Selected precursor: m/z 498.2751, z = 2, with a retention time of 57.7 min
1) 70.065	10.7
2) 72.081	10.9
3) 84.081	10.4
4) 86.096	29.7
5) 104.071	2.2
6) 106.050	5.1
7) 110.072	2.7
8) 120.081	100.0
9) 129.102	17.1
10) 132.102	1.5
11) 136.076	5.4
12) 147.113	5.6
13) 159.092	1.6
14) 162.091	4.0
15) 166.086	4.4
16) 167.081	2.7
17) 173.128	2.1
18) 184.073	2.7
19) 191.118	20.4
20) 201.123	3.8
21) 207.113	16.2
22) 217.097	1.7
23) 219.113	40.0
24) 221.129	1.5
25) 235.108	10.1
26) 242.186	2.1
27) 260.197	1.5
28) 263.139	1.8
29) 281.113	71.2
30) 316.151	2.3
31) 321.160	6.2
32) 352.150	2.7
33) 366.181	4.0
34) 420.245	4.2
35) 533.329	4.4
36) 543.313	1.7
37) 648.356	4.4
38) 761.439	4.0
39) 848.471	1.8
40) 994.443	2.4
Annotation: immonium F 120.08, immonium L/I 86.10, a2 207.11, immonium V 72.08, immonium K-NH3 84.08, b2 235.11, y1 106.05, y6 648.36, y5 533.33, y4 420.25, y7 761.44, internal SL 201.12, internal SLD 316.15, internal IK 242.19, internal SL-CO 173.13, y8 848.47, b2-H2O 217.10
Proposed sequence: FSLDIKSVS
Probability correct: 99%
Calculated monoisotopic mass: 994.5335 Da; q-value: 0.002

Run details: The study covers Homo sapiens and Human immunodeficiency virus 1. Sample conditions: strain: CD4.221-C*12:02; material: B lymphoblastoid cells; treatment: HIV-1 NL4-3 PolV472A infection; genotype: virus Pol V472A mutant; time: 3 days post infection; extract: HLA class I peptides (W6/32 immunoprecipitation); fraction: even fraction pool. The peptides were measured without protease digestion. Acquired on Q Exactive HF.